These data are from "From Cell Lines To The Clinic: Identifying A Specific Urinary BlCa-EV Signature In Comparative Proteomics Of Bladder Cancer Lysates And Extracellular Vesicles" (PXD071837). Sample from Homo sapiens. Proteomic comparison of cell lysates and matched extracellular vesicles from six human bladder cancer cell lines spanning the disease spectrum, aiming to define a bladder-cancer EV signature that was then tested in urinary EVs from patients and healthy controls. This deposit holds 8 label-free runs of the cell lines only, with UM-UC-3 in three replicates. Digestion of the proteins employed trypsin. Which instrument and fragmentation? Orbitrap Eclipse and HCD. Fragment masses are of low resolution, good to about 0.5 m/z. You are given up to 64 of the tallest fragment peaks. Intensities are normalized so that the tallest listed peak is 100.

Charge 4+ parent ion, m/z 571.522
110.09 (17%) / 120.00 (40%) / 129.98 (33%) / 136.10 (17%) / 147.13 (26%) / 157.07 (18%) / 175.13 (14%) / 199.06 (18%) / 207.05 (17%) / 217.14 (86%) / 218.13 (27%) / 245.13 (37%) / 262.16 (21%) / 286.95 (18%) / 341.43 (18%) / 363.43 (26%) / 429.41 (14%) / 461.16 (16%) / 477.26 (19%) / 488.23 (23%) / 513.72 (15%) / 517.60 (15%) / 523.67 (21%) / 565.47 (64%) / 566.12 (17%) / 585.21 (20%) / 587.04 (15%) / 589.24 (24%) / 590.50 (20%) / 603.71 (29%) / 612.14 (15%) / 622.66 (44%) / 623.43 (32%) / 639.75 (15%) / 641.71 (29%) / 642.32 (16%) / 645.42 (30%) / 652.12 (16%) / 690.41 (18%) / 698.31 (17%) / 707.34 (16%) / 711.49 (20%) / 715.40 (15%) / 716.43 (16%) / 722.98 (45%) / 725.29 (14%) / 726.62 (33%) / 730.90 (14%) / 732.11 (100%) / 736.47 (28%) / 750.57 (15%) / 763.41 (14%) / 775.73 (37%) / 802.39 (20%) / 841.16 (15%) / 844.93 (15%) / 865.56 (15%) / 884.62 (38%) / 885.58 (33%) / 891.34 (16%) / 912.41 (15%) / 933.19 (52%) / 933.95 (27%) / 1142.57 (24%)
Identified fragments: y(1) +K = 147.13 | y(6) = 589.24 | y(7) +H = 726.62 | y(9)++ +NI = 477.26 | y(12)++ +HGM = 639.75 | y(14)++ +PS = 732.11 | y(15)++ +S = 775.73 | y(15)+++ = 517.60 | y(16)++ +M = 841.16 | y(17)++ +S = 884.62 | y(18)++ +P = 933.19 | y(18)+++ = 622.66 | b(2) +PF = 245.13 | b(11) = 1142.57 | b(14)++ +GMN = 722.98 | b(6)-H2O = 585.21 | b(7)-H2O = 716.43 | a(2) = 217.14 | immonium H = 110.09 | immonium F = 120.00
Putative peptide: PFSSPSMSPSHGMNIHNLASGK [99%]
Elemental formula: C97H151N29O31S2
Calculated monoisotopic mass: 2282.0572 Da
Backbone bonds with an ion: 13 of 21
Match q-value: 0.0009
Protein: Ran-binding protein 9 (RANBP9, Q96S59)
Taxon: Homo sapiens
Measured neutral mass: 2282.059 Da
Order not shown by the fragments: P1-F2, P9-S10, G12-M13, N17-G21